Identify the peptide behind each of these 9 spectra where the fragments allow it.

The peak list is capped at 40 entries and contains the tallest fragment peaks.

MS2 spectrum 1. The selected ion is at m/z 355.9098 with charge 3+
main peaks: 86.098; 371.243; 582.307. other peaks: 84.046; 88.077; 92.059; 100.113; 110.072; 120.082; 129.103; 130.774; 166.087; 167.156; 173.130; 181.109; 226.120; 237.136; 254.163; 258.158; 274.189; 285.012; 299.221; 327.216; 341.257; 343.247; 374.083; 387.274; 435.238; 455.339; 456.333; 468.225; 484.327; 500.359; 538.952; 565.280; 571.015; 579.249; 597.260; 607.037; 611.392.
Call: KLVPQLVRI (confidence 0.85); or KLLNPLIRV (confidence 0.05)
The evidence is split between these peptides.
Peak assignments, assuming the first:
- 86.098: imm L/I
- 341.257: b3
- 387.274: y3
- 500.359: y4
- 611.392: y5-NH3

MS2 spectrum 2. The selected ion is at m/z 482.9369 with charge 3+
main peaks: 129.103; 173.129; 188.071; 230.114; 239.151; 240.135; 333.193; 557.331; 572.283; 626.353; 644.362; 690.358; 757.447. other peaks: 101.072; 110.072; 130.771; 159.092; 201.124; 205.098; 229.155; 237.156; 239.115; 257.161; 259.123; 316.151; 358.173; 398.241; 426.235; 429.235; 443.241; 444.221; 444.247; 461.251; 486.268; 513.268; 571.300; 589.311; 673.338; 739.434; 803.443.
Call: KSLDLSITQQKW (confidence 0.99)
Peak assignments:
- 101.072: imm Q
- 159.092: imm W
- 173.129: internal SL-CO
- 201.124: internal SL
- 205.098: y1
- 230.114: internal TQ
- 257.161: internal QK
- 316.151: internal SLD
- 333.193: y2
- 358.173: internal TQQ
- 426.235: b4-H2O
- 429.235: internal SLDL
- 443.241: y3-H2O
- 444.221: y3-NH3
- 444.247: b4
- 461.251: y3
- 486.268: internal TQQK
- 557.331: b5
- 571.300: y4-H2O
- 572.283: y4-NH3
- 589.311: y4
- 626.353: b6-H2O
- 644.362: b6
- 673.338: y5-NH3
- 690.358: y5
- 739.434: b7-H2O
- 757.447: b7
- 803.443: y6

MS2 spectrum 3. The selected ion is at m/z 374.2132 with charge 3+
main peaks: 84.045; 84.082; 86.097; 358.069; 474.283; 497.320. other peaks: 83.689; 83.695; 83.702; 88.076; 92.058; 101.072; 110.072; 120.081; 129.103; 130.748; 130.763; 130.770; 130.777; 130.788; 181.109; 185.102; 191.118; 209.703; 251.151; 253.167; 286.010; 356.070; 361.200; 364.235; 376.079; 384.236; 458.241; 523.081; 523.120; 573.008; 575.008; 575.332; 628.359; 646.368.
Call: KAFQATLRW (confidence 0.99)
Peak assignments:
- 84.045: imm Q-NH3
- 84.082: imm K-NH3
- 86.097: imm L/I
- 101.072: imm Q
- 120.081: imm F
- 361.200: y2
- 458.241: b4-NH3
- 474.283: y3
- 575.332: y4
- 628.359: y5-H2O
- 646.368: y5

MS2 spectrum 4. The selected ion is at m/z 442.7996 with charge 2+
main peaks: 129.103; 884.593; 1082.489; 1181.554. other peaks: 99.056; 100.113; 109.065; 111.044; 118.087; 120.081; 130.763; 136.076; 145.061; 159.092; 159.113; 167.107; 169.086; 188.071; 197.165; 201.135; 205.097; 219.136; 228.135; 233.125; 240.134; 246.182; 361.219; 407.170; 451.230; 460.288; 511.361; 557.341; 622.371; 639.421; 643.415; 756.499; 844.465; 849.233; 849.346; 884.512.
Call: KLGLVQKV (confidence 0.60); or KLGIQVKV (confidence 0.35)
The evidence is split between these peptides.
Peak assignments, assuming the first:
- 118.087: y1
- 246.182: y2
- 511.361: b5
- 639.421: b6
- 643.415: y6
- 756.499: y7
- 884.593: precursor

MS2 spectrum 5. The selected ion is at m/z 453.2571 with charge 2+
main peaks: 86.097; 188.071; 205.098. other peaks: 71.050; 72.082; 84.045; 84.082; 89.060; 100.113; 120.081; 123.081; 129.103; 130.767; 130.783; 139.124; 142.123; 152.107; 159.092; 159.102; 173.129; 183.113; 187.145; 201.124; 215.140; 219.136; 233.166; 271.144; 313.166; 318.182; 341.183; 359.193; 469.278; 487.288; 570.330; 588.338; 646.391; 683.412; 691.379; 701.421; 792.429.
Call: LTKTGSLW (confidence 0.85)
Peak assignments:
- 84.082: imm K-NH3
- 86.097: imm L/I
- 159.092: imm W
- 173.129: internal SL-CO
- 183.113: internal SL-H2O
- 187.145: a2
- 201.124: internal SL
- 205.098: y1
- 215.140: b2
- 318.182: y2
- 359.193: internal TGSL
- 570.330: b6-H2O
- 588.338: b6
- 683.412: b7-H2O
- 691.379: y6
- 701.421: b7
- 792.429: y7

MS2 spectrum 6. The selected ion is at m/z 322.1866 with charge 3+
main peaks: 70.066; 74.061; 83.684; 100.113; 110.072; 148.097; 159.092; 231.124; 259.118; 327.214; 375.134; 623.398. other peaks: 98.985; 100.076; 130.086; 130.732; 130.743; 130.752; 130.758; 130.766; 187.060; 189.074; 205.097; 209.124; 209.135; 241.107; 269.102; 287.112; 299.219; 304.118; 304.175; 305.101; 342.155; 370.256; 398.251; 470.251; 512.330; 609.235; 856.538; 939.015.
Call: RVAAPKHW (confidence 0.90)
Peak assignments:
- 70.066: imm P
- 110.072: imm H
- 159.092: imm W
- 205.097: y1
- 299.219: a3
- 327.214: b3
- 342.155: y2
- 370.256: a4
- 398.251: b4
- 470.251: y3
- 623.398: b6

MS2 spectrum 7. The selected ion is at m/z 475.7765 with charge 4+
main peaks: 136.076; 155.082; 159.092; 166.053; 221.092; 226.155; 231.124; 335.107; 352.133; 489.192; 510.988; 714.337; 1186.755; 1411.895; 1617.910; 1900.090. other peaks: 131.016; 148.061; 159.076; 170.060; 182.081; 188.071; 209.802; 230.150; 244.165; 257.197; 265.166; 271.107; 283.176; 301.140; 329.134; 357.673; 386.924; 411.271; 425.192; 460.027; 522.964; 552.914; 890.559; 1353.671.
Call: GPKKHLKRVAAPKHWM(ox) (confidence 0.90)
Peak assignments:
- 155.082: b2
- 159.092: imm W
- 166.053: y1
- 226.155: internal PK
- 257.197: internal KK
- 265.166: b3-H2O
- 283.176: b3
- 352.133: y2
- 357.673: y5^2+
- 411.271: b4
- 425.192: y3-CH4SO
- 489.192: y3
- 714.337: y5
- 1186.755: b11
- 1411.895: b13
- 1617.910: y13
- 1900.090: precursor

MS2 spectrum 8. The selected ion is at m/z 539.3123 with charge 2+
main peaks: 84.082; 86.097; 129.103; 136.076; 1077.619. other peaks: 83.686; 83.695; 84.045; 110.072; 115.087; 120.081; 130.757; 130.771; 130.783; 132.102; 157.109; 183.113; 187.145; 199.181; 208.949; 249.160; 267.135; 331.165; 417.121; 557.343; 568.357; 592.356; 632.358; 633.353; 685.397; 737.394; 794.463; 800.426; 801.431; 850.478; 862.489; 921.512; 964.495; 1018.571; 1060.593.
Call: RALINSRTF (confidence 0.98)
Peak assignments:
- 86.097: imm L/I
- 120.081: imm F
- 267.135: y2
- 568.357: b5
- 737.394: y6
- 794.463: b7-NH3
- 850.478: y7
- 921.512: y8
- 1077.619: precursor

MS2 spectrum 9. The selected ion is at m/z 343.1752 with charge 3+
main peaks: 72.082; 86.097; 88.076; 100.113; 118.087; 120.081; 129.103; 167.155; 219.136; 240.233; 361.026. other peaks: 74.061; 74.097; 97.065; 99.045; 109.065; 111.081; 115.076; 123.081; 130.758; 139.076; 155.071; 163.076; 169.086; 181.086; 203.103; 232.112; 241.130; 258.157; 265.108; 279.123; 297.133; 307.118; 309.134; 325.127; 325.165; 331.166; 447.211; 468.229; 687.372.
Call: unknown

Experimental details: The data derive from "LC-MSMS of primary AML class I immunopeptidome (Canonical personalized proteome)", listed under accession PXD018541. The analysed material came from Homo sapiens. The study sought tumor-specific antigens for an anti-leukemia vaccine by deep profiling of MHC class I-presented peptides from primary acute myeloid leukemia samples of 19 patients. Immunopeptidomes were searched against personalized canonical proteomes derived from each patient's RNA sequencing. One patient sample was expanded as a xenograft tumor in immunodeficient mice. About 98 million thawed leukemic blasts were snap-frozen. MHC class I peptides were immunopurified and analysed by label-free LC-MS/MS on a Q Exactive HF, mostly in two technical replicates per sample. A protease was not used on the sample before the peptides were measured. What were the spectra measured on? Q Exactive HF.